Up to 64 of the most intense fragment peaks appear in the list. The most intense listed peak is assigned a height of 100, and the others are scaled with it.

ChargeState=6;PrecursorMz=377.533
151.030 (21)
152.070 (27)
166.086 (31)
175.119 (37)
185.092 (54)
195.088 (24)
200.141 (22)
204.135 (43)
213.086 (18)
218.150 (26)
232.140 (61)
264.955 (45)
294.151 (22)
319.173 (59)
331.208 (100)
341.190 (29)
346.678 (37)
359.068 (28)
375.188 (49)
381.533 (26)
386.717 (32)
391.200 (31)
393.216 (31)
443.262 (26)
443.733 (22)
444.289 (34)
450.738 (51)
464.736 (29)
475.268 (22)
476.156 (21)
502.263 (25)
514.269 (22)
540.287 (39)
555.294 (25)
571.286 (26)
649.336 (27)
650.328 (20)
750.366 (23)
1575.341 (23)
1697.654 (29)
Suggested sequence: FERTKEHVNVGTIGHVDHGK
Estimated confidence: 0.90
Could also be: none found
Elemental formula: C98H154N32O30 | Calculated monoisotopic mass: 2259.1509 Da | Bonds covered: 9 of 19 | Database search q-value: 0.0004 | From protein: Elongation factor Tu (tufA, O66429) | Protein positions: 6-25 | Organism: Aquifex aeolicus | Neutral mass: 2259.154 Da | Order taken from the database: F1-H7, V10-G11, T12-I13, V16-D17, G19-K20
Annotated peaks:
151.030 (21) = ?
152.070 (27) = ?
166.086 (31) = ?
175.119 (37) = ?
185.092 (54) = ?
195.088 (24) = ?
200.141 (22) = ?
204.135 (43) = y2
213.086 (18) = ?
218.150 (26) = ?
232.140 (61) = ?
264.955 (45) = ?
294.151 (22) = ?
319.173 (59) = ?
331.208 (100) = ?
341.190 (29) = y3
346.678 (37) = y6++
359.068 (28) = ?
375.188 (49) = y7++
381.533 (26) = ?
386.717 (32) = ?
391.200 (31) = ?
393.216 (31) = ?
443.262 (26) = ?
443.733 (22) = ?
444.289 (34) = ?
450.738 (51) = ?
464.736 (29) = b7++
475.268 (22) = ?
476.156 (21) = ?
502.263 (25) = ?
514.269 (22) = b8++
540.287 (39) = ?
555.294 (25) = y5
571.286 (26) = b9++
649.336 (27) = b11++
650.328 (20) = ?
750.366 (23) = ?
1575.341 (23) = ?
1697.654 (29) = ?

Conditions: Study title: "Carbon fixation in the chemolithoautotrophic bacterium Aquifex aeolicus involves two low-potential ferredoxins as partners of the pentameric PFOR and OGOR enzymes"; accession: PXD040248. The sample originates from Aquifex aeolicus. The sample: strain: VF5; material: cells; medium: SME mineral medium with H2/CO2 and thiosulfate; time: late exponential phase; extract: soluble fraction. The proteins had been digested by trypsin. The measurements used Q Exactive as the mass spectrometer and HCD for fragmentation.